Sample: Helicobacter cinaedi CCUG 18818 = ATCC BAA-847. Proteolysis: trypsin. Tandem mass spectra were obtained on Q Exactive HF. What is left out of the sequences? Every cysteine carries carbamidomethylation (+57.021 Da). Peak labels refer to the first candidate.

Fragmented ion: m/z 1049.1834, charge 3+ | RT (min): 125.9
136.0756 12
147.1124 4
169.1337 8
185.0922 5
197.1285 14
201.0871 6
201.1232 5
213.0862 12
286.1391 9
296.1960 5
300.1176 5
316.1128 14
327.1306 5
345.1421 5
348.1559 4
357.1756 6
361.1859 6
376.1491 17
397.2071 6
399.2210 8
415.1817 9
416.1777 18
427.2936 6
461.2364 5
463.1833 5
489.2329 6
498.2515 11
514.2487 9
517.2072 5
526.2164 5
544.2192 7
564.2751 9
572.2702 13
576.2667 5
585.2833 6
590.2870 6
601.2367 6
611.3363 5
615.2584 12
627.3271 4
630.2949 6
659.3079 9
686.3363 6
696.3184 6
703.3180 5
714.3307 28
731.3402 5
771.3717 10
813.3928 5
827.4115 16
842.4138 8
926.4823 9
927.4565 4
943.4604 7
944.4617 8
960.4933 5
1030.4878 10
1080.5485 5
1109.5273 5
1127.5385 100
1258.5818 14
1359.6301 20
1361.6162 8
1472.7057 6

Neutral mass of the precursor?
3144.528 Da, which is the difference m/z − 1.00728 multiplied by 3.

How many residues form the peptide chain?
The peptide has 29 residues.

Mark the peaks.
147.1124,y1 +K
397.2071,y3 +SY
498.2515,y4 +T
611.3363,y5 +I
771.3717,y6 +C
842.4138,y7 +A
943.4604,y8 +T
1030.4878,y9 +S
1127.5385,y10 +P
564.2751,y10^2
1258.5818,y11 +M
1359.6301,y12 +T
1472.7057,y13 +L
201.0871,b2 +AE
316.1128,b3 +D
544.2192,b5 +ID
615.2584,b6 +A
714.3307,b7 +V
827.4115,b8 +I
926.4823,b9 +V
1109.5273,y10-18
526.2164,b5-18
696.3184,b7-18
1080.5485,b11-18
686.3363,a7
185.0922,int(SP)
201.1232,int(LS)
213.0862,int(PD)
286.1391,int(DAV)
300.1176,int(SPD)
357.1756,int(PSTA)
376.1491,int(PDY)
399.2210,int(IDAV)
415.1817,int(DIDA)
463.1833,int(SPDY)
489.2329,int(PDYL)
517.2072,int(PSTAC)
630.2949,int(PSTACI)
136.0756,immonium Y
944.4617,y8 M+1

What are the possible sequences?
1) AEDIDAVIVATLSPDYLTMPSTACITSYK (confidence 99%)

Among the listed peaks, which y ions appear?
y1, y3, y4, y5, y6, y7, y8, y9, y10, y11, y12 and y13.